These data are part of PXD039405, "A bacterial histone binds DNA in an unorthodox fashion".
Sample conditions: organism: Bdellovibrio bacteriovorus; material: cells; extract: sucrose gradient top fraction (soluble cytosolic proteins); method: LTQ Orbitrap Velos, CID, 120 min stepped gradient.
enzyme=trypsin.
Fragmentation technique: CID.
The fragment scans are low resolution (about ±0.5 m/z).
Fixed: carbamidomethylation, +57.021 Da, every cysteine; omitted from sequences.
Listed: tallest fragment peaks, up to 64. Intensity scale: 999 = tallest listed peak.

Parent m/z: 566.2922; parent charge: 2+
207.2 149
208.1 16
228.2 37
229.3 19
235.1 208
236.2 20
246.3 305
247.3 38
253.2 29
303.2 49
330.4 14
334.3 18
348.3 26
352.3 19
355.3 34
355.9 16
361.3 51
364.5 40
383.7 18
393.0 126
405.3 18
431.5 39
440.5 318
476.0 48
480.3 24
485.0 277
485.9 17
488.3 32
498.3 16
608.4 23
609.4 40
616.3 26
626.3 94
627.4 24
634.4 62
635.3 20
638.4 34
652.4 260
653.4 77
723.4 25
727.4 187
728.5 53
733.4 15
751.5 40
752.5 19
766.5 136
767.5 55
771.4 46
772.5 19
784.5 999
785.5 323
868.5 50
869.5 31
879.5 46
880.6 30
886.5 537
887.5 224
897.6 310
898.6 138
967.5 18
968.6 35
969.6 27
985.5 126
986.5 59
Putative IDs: {"YAIGTQHDVK": "99%"}
Elemental formula: C50H78N14O16; Mass error: -1.9 ppm; Backbone bonds with an ion: 9 of 9; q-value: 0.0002; Neutral mass: 1130.570 Da; Residues the ladder does not order: none
Annotated peaks: 246.3 y2 | 361.3 y3 | 498.3 y4 | 626.3 y5 | 727.4 y6 | 784.5 y7 | 393.0 y7^2 | 897.6 y8 | 485.0 y9^2 | 235.1 b2 | 348.3 b3 | 405.3 b4 | 634.4 b6 | 771.4 b7 | 886.5 b8 | 985.5 b9 | 228.2 y2-18 | 480.3 y4-18 | 608.4 y5-18 | 609.4 y5-17 | 766.5 y7-18 | 879.5 y8-18 | 440.5 y8-18^2 | 488.3 b5-18 | 616.3 b6-18 | 868.5 b8-18 | 967.5 b9-18 | 207.2 a2 | 627.4 y5 iso1 | 635.3 b6 iso1 | 728.5 y6 iso1 | 772.5 b7 iso1 | 785.5 y7 iso1 | 887.5 b8 iso1 | 898.6 y8 iso1 | 986.5 b9 iso1